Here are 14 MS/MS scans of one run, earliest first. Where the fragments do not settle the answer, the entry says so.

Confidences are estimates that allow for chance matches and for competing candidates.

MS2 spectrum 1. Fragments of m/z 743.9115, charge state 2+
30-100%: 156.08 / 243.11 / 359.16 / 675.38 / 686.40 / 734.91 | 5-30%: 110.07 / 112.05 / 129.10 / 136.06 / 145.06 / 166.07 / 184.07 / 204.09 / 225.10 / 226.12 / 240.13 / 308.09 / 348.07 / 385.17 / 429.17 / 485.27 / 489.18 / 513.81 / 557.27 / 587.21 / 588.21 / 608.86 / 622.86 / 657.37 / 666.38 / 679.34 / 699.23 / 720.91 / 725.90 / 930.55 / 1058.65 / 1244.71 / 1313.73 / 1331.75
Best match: DFKRVVGKKGESH
Estimated confidence: probable
Alternative assignments: none
Elemental formula: C65H107N21O19; Matched intensity: 49%; Neutral mass: 1485.808 Da
Labelled peaks: {"110.07": "immonium H", "156.08": "y1", "225.10": "y2-H2O", "243.11": "y2", "429.17": "y4", "557.27": "y5", "622.86": "b11++", "657.37": "b12-H2O++", "666.38": "b12++", "686.40": "y12++", "734.91": "precursor-H2O++", "930.55": "b8", "1058.65": "b9", "1244.71": "b11", "1313.73": "b12-H2O", "1331.75": "b12"}

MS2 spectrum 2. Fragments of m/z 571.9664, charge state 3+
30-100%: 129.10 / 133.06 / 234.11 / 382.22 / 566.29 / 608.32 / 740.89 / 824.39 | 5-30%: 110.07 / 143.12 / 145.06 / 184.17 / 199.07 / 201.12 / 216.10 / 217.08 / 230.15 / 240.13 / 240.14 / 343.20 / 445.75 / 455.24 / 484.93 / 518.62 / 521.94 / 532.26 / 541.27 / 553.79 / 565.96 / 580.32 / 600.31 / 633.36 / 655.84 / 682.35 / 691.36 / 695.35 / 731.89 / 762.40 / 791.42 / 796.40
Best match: RGPAPESEKETKAVTN
Estimated confidence: confident
Alternative assignments: none
Elemental formula: C71H120N22O27; Matched intensity: 70%; Neutral mass: 1712.877 Da
Labelled peaks: {"133.06": "y1", "201.12": "int. VT", "216.10": "y2-H2O", "217.08": "y2-NH3", "230.15": "int. TK", "234.11": "y2", "240.14": "b5++", "382.22": "b4", "445.75": "y8++", "532.26": "b10-H2O++", "541.27": "b10++", "553.79": "y10++", "565.96": "precursor-H2O+++", "566.29": "precursor-NH3+++", "580.32": "a6", "608.32": "b6", "633.36": "y6", "655.84": "b12++", "682.35": "b13-H2O++", "691.36": "b13++", "695.35": "b7", "731.89": "b14-H2O++", "740.89": "b14++", "762.40": "y7", "791.42": "b15++", "796.40": "a8", "824.39": "b8"}

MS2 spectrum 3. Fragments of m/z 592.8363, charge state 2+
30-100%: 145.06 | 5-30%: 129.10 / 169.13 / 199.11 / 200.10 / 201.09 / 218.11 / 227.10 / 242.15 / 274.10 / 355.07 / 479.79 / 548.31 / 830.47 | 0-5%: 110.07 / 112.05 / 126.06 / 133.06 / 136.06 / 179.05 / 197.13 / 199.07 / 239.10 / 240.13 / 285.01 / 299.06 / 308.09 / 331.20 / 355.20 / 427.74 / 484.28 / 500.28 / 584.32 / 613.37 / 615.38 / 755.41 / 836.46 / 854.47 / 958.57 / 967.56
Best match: PEKSQGKVLQA
Estimated confidence: confident
Alternative assignments: none
Elemental formula: C51H89N15O17; Matched intensity: 33%; Neutral mass: 1183.658 Da
Labelled peaks: {"199.11": "a2", "200.10": "y2-H2O", "201.09": "y2-NH3", "218.11": "y2", "227.10": "b2", "331.20": "y3", "355.20": "b3", "427.74": "b8++", "479.79": "y9++", "484.28": "b9++", "548.31": "b10++", "584.32": "precursor-NH3++", "615.38": "y6", "755.41": "b7", "830.47": "y8", "836.46": "b8-H2O", "854.47": "b8", "958.57": "y9", "967.56": "b9"}

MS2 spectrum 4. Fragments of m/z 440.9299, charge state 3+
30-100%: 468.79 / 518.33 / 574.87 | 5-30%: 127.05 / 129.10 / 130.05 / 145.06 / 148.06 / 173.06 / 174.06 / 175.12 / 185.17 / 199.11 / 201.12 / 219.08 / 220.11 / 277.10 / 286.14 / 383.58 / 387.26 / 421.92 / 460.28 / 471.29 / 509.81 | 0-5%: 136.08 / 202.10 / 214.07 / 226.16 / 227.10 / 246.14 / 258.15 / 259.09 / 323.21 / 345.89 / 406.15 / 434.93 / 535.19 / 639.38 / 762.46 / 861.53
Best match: GDIVYKRVSKR
Estimated confidence: confident
Alternative assignments: none
Elemental formula: C58H101N19O16; Matched intensity: 71%; Neutral mass: 1319.768 Da
Labelled peaks: {"136.08": "immonium Y", "145.06": "a2", "173.06": "b2", "175.12": "y1", "258.15": "a3", "286.14": "b3", "323.21": "y5++", "345.89": "y8+++", "383.58": "y9+++", "387.26": "y6++", "421.92": "y10+++", "434.93": "precursor-H2O+++", "460.28": "y7-NH3++", "468.79": "y7++", "509.81": "y8-NH3++", "518.33": "y8++", "574.87": "y9++"}

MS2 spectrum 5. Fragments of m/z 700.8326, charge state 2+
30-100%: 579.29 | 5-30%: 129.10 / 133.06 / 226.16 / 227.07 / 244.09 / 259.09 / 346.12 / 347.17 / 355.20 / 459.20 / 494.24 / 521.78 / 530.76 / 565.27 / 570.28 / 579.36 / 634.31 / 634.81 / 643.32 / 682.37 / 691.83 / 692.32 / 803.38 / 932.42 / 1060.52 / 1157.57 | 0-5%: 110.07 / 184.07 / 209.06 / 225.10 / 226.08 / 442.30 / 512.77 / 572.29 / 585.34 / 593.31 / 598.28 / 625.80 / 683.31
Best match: DQPKETHAFGRD
Estimated confidence: confident
Alternative assignments: none
Elemental formula: C59H89N19O21; Matched intensity: 77%; Neutral mass: 1399.651 Da
Labelled peaks: {"110.07": "immonium H", "226.08": "b2-H2O", "226.16": "int. PK", "227.07": "b2-NH3", "244.09": "b2", "347.17": "y3", "355.20": "int. PKE", "494.24": "y4", "530.76": "y9++", "565.27": "y5", "570.28": "y10-H2O++", "579.29": "y10++", "593.31": "int. PKETH", "598.28": "b5", "625.80": "b11-NH3++", "634.31": "b11++", "634.81": "y11-NH3++", "643.32": "y11++", "691.83": "precursor-H2O++", "692.32": "precursor-NH3++", "803.38": "y7", "932.42": "y8", "1060.52": "y9", "1157.57": "y10"}

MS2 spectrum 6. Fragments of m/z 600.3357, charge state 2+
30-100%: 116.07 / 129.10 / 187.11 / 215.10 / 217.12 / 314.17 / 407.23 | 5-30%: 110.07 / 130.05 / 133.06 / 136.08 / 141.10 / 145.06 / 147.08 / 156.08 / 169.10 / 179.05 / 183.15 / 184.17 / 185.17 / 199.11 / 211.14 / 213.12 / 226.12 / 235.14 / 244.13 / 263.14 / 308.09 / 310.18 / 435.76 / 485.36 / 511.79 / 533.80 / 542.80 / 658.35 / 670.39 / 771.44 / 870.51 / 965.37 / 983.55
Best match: DVVLDKANKTP
Estimated confidence: confident
Alternative assignments: none
Elemental formula: C52H90N14O18; Matched intensity: 49%; Neutral mass: 1198.657 Da
Labelled peaks: {"116.07": "y1", "187.11": "a2", "199.11": "y2-H2O", "215.10": "b2", "217.12": "y2", "244.13": "int. DK", "314.17": "b3", "533.80": "b10-H2O++", "542.80": "b10++", "983.55": "b9"}

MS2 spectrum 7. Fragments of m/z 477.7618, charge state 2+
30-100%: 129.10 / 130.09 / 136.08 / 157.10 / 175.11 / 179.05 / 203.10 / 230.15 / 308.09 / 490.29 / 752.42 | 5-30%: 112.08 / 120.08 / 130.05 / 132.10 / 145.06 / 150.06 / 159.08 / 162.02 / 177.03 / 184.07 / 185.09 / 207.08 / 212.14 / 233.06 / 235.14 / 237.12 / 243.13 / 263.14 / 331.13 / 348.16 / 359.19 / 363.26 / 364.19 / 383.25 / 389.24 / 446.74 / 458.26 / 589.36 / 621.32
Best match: TTYVTKEL
Estimated confidence: confident
Alternative assignments: none
Elemental formula: C43H71N9O15; Matched intensity: 39%; Neutral mass: 953.509 Da
Labelled peaks: {"132.10": "y1", "136.08": "immonium Y", "175.11": "a2", "185.09": "b2-H2O", "203.10": "b2", "243.13": "y2-H2O", "348.16": "b3-H2O", "359.19": "int. TKE", "364.19": "int. TYV", "389.24": "y3", "458.26": "int. VTKE", "490.29": "y4", "589.36": "y5", "752.42": "y6"}

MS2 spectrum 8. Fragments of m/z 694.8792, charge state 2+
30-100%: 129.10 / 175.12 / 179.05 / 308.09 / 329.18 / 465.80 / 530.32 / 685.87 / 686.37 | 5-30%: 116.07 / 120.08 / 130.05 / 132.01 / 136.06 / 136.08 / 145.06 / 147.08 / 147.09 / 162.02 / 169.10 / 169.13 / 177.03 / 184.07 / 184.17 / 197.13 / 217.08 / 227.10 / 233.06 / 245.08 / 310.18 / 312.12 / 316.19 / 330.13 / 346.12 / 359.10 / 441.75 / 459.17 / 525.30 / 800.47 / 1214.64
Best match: (+42.01)-ATDELASKLSRR
Estimated confidence: probable
Alternative assignments: none
Elemental formula: C57H101N19O21; Matched intensity: 39%; Neutral mass: 1387.744 Da
Labelled peaks: {"175.12": "y1", "312.12": "b3-H2O", "330.13": "b3", "346.12": "int. TDE", "459.17": "b4", "465.80": "y8++", "530.32": "y9++", "685.87": "precursor-H2O++", "686.37": "precursor-NH3++", "800.47": "y7-NH3", "1214.64": "b11"}

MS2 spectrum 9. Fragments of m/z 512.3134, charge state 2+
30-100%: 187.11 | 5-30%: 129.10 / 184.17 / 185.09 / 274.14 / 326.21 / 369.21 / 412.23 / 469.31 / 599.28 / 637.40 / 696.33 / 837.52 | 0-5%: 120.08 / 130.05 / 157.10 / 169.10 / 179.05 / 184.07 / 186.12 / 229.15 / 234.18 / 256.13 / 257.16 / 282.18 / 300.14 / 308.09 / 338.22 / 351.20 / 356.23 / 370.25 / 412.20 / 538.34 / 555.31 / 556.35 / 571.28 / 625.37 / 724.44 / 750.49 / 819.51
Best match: AGKVLPALSPA
Estimated confidence: confident
Alternative assignments: none
Elemental formula: C47H82N12O13; Matched intensity: 66%; Neutral mass: 1022.612 Da
Labelled peaks: {"157.10": "int. SP-CO", "169.10": "y2-H2O", "185.09": "int. SP", "186.12": "int. GK", "187.11": "y2", "256.13": "y3-H2O", "257.16": "b3", "274.14": "y3", "282.18": "int. LPA", "338.22": "b4-H2O", "356.23": "b4", "369.21": "y4-H2O", "469.31": "b5", "555.31": "y6", "637.40": "b7", "750.49": "b8", "819.51": "b9-H2O", "837.52": "b9"}

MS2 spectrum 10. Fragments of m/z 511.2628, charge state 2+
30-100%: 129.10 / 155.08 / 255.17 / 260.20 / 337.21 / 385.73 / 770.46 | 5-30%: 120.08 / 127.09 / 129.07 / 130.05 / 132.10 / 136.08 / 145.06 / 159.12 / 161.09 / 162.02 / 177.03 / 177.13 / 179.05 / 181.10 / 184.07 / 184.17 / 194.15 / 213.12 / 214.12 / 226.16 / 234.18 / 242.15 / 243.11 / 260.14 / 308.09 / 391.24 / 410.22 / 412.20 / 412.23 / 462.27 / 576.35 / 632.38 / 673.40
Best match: AGNM(+15.99)GLAMKL
Estimated confidence: confident
Alternative assignments: none
Elemental formula: C42H76N12O13S2; Matched intensity: 16%; Neutral mass: 1020.511 Da
Labelled peaks: {"129.07": "b2", "132.10": "y1", "243.11": "b3", "260.20": "y2", "391.24": "y3", "462.27": "y4", "632.38": "y6"}

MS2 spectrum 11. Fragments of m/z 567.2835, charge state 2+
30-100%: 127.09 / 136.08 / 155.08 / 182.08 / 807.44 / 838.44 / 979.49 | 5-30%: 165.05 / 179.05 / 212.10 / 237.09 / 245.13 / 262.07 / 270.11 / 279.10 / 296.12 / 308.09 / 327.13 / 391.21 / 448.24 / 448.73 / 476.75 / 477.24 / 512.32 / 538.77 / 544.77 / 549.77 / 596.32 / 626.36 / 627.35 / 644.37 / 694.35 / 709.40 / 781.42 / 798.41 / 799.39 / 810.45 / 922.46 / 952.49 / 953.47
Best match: GPGDIRLENY
Estimated confidence: confident
Alternative assignments: none
Elemental formula: C49H76N14O17; Matched intensity: 77%; Neutral mass: 1132.552 Da
Labelled peaks: {"127.09": "a2", "136.08": "immonium Y", "155.08": "b2", "182.08": "y1", "212.10": "b3", "270.11": "int. PGD", "279.10": "y2-NH3", "296.12": "y2", "327.13": "b4", "476.75": "b9++", "512.32": "int. IRLE", "538.77": "y9++", "596.32": "b6", "694.35": "y5", "709.40": "b7", "807.44": "y6", "810.45": "a8", "838.44": "b8", "922.46": "y7", "952.49": "b9", "979.49": "y8"}

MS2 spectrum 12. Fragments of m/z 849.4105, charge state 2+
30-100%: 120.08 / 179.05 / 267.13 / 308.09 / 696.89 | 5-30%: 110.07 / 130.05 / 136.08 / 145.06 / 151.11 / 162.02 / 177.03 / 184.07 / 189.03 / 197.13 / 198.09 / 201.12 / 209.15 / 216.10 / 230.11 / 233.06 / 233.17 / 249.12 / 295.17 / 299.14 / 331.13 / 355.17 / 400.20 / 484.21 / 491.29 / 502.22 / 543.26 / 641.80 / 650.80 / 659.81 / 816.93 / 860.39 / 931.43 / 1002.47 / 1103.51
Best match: YVHTGSSGAAATQSLFT
Estimated confidence: probable
Alternative assignments: none
Elemental formula: C74H112N20O26; Matched intensity: 36%; Neutral mass: 1696.806 Da
Labelled peaks: {"110.07": "immonium H", "120.08": "immonium F", "136.08": "immonium Y", "198.09": "int. SGA-H2O", "216.10": "int. SGA", "249.12": "y2-H2O", "267.13": "y2", "400.20": "b3", "543.26": "b12-H2O++", "650.80": "b14-H2O++", "659.81": "b14++", "860.39": "b9", "931.43": "b10", "1002.47": "b11", "1103.51": "b12"}

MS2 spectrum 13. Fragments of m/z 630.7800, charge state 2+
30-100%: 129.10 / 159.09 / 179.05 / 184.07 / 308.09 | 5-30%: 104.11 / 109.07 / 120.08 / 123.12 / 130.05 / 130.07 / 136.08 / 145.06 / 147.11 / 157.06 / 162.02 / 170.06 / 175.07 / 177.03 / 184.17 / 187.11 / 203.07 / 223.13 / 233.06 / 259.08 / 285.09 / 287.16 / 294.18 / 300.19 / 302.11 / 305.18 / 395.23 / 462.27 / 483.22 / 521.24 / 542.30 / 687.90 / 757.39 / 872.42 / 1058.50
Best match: SDWDSQFTFK
Estimated confidence: confident
Alternative assignments: none
Elemental formula: C58H77N13O19; Matched intensity: 35%; Neutral mass: 1259.545 Da
Labelled peaks: {"120.08": "immonium F", "129.10": "y1-H2O", "147.11": "y1", "159.09": "immonium W", "175.07": "a2", "203.07": "b2", "294.18": "y2", "395.23": "y3", "521.24": "y8-NH3++", "542.30": "y4", "757.39": "y6", "872.42": "y7", "1058.50": "y8"}

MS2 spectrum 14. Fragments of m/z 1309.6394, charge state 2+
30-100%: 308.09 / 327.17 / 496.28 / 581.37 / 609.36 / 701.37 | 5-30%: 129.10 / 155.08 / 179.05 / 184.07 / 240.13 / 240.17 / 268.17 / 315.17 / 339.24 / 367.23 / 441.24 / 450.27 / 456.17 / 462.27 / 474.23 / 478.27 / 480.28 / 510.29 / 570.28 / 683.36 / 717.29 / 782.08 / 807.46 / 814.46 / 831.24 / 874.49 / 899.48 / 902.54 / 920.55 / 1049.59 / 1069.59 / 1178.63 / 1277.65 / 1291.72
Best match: (-17.03)-QSQENFEPFM(+15.99)KAIGLPEDLIQKG
Estimated confidence: possible
Alternative assignments: none
Neutral mass: 2617.264 Da
Labelled peaks: {"315.17": "y3-NH3", "456.17": "b4", "717.29": "b6", "899.48": "y8", "1069.59": "y10", "1277.65": "precursor-CH4SO++"}

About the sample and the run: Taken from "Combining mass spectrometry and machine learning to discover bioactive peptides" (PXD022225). Sample from Mus musculus. Peptidome map of seven metabolically active mouse tissues (liver, muscle, ileum, brain, pancreas, epididymal and subcutaneous fat) from four diabetes-research mouse groups: leptin receptor-deficient db/db versus db/+ on C57BL/KS, and C57BL/6J on low-fat versus high-fat diet, with 12 animals per group. The data were used to train a machine learning model that ranks candidate bioactive peptides, some of which were then tested for function. Keep in mind that nobody digested this sample with a protease before measuring it. Fragment ions were generated by HCD.